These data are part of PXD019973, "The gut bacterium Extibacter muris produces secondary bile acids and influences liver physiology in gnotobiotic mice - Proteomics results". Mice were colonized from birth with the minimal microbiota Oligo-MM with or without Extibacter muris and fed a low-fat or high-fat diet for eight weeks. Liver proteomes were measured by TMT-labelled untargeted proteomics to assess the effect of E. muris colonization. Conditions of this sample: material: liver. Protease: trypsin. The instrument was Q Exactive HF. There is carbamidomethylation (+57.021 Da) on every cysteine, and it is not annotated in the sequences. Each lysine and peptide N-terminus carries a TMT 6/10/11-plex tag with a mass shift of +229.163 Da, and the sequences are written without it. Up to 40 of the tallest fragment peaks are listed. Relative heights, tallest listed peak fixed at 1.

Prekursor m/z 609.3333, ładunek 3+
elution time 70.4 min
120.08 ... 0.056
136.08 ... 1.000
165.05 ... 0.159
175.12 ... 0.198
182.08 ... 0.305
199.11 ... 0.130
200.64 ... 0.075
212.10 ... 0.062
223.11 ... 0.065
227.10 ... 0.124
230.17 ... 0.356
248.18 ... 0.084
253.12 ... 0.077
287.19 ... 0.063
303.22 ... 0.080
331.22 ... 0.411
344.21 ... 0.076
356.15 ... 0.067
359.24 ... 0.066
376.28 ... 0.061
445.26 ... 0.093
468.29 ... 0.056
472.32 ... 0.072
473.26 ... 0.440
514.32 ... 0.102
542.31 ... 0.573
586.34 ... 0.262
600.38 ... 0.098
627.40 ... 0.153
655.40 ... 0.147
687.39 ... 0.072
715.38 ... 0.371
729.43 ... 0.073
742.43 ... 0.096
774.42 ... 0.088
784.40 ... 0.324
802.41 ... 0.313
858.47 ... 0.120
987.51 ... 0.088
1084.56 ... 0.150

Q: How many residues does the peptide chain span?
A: 14 residues.

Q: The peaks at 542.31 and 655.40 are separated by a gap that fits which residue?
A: gap=113.09; residue=leucine or isoleucine (L/I); residue mass=113.08

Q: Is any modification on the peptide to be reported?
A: No.

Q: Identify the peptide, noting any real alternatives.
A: TPNLSPEEEQLALR 99%

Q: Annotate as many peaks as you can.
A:
542.31	b3
331.22	b1
230.17	intact tag
175.12	y1
627.40	a4
1084.56	y9
655.40	b4
858.47	y7
514.32	a3
600.38	y5
742.43	b5
987.51	y8
303.22	a1
729.43	y6
472.32	y4
356.15	int(PEE)
359.24	y3

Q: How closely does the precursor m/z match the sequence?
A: Error in ppm: -0.2 (calculated m/z 609.3334).